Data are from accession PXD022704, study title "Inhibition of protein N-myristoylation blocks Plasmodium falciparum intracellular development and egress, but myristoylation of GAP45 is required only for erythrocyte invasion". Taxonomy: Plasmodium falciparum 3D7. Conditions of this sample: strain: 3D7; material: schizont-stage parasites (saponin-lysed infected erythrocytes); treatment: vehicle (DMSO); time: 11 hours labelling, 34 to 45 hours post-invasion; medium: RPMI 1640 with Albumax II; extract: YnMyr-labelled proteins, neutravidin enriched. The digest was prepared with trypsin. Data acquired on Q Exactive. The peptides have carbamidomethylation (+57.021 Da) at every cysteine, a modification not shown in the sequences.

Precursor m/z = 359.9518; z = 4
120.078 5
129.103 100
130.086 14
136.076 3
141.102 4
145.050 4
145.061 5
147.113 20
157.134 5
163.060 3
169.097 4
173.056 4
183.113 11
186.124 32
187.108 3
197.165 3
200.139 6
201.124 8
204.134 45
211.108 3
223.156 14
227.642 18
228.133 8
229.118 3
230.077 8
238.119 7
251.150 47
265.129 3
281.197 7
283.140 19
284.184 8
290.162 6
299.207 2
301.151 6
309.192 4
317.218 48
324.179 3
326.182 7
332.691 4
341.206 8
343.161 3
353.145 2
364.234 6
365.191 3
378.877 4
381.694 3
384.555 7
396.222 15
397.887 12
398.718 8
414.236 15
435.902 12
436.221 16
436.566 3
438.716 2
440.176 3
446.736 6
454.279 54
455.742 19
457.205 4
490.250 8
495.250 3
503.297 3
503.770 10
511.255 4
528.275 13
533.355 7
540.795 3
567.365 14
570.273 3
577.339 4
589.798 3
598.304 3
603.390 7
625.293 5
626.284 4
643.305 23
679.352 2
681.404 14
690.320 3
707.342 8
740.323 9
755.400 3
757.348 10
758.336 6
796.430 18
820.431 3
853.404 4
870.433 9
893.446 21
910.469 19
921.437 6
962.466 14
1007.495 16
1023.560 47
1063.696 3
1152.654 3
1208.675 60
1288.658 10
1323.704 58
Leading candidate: IDGKLNDNLHLGK (confident, 99%)
Modifications: none
Calculated monoisotopic mass: 1435.7783 Da
Mass error: -0.2 ppm
Explained intensity: 70%
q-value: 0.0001
Taxon: Plasmodium falciparum
Labelled peaks: 147.113 (y1), 204.134 (y2), 317.218 (y3), 454.279 (y4), 227.642 (y4²⁺), 567.365 (y5), 284.184 (y5²⁺), 681.404 (y6), 341.206 (y6²⁺), 796.430 (y7), 398.718 (y7²⁺), 910.469 (y8), 455.742 (y8²⁺), 1023.560 (y9), 384.555 (y10³⁺), 1208.675 (y11), 1323.704 (y12), 229.118 (b2), 414.236 (b4), 870.433 (b8), 129.103 (y1-H2O), 130.086 (y1-NH3), 186.124 (y2-H2O), 187.108 (y2-NH3), 299.207 (y3-H2O), 332.691 (y6-NH3²⁺), 893.446 (y8-NH3), 446.736 (y8-H2O²⁺), 503.770 (y9-NH3²⁺), 211.108 (b2-H2O), 396.222 (b4-H2O), 853.404 (b8-NH3), 201.124 (a2), 145.061 (DG-CO internal), 173.056 (DG internal), 200.139 (LN-CO internal), 223.156 (LH-CO internal), 228.133 (LN internal), 230.077 (ND internal), 251.150 (LH internal), 301.151 (DGK internal), 343.161 (LND internal), 364.234 (LHL internal), 365.191 (NLH internal), 457.205 (LNDN internal)